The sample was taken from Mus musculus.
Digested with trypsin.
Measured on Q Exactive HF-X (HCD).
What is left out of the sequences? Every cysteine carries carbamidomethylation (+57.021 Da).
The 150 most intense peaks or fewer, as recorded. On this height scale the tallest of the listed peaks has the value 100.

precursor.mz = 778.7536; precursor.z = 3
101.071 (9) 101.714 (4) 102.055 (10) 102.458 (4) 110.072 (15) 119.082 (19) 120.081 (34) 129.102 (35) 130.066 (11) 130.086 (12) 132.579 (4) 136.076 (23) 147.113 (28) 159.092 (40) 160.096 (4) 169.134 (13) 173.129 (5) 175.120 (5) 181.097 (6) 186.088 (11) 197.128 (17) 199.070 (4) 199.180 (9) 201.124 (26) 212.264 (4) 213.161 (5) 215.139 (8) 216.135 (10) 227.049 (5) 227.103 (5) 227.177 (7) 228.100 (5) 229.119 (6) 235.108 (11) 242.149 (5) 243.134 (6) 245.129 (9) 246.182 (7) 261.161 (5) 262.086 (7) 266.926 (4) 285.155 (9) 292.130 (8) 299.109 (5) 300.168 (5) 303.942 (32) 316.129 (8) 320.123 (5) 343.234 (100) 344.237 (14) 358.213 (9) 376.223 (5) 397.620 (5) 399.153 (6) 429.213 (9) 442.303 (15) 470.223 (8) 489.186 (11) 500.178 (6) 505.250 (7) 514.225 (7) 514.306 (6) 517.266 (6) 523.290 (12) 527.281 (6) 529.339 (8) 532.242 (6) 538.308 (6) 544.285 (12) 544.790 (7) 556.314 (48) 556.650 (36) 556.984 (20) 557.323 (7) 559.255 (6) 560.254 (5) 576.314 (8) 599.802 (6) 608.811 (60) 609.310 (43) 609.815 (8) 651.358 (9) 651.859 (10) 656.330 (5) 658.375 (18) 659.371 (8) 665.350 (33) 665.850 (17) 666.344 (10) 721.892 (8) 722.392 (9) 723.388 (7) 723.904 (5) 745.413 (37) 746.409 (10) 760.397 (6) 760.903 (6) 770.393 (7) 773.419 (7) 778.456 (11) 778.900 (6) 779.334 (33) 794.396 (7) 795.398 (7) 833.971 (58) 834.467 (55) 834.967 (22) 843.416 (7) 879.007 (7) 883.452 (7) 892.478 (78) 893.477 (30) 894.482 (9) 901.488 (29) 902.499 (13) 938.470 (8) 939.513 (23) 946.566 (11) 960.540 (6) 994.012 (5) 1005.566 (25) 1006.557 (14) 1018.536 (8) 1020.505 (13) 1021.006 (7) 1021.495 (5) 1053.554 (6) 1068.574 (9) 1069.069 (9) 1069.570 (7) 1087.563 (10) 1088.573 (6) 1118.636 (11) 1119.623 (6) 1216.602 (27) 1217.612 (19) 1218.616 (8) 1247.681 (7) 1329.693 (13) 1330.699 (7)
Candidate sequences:
1) YQGRPVSLWELLFSESVPVK [very strong]
Matched intensity: 56% | Backbone bonds with an ion: 14 of 19
Assignments:
| m/z | ion |
|---|---|
| 101.071 | imm(Q) |
| 102.055 | imm(E) |
| 120.081 | imm(F) |
| 129.102 | y1-H2O |
| 130.086 | y1-NH3 |
| 136.076 | imm(Y) |
| 147.113 | y1 |
| 159.092 | imm(W) |
| 160.096 | imm(W)+i |
| 169.134 | internal PV-CO |
| 173.129 | internal SL-CO |
| 186.088 | internal QG |
| 197.128 | internal PV |
| 199.180 | internal LL-CO |
| 201.124 | internal SL |
| 215.139 | internal EL-CO |
| 227.177 | internal LL |
| 235.108 | internal FS |
| 243.134 | internal EL |
| 246.182 | y2 |
| 261.161 | internal LF |
| 292.130 | b2 |
| 300.168 | internal LW |
| 316.129 | internal WE |
| 343.234 | y3 |
| 344.237 | y3+i |
| 429.213 | internal LWE |
| 442.303 | y4 |
| 505.250 | b4 |
| 529.339 | y5 |
| 544.285 | b9²⁺ |
| 544.790 | b9²⁺+i |
| 599.802 | b10-H2O²⁺ |
| 608.811 | b10²⁺ |
| 609.310 | b10²⁺+i |
| 609.815 | b10²⁺+2i |
| 658.375 | y6 |
| 665.350 | b11²⁺ |
| 665.850 | b11²⁺+i |
| 721.892 | b12²⁺ |
| 722.392 | b12²⁺+i |
| 745.413 | y7 |
| 770.393 | b7-H2O |
| 892.478 | y8 |
| 893.477 | y8+i |
| 894.482 | y8+2i |
| 901.488 | b8 |
| 902.499 | b8+i |
| 938.470 | b16-NH3²⁺ |
| 1005.566 | y9 |
| 1087.563 | b9 |
| 1088.573 | b9+i |
| 1118.636 | y10 |
| 1216.602 | b10 |
| 1217.612 | b10+i |
| 1218.616 | b10+2i |
| 1247.681 | y11 |
| 1329.693 | b11 |
| 1330.699 | b11+i |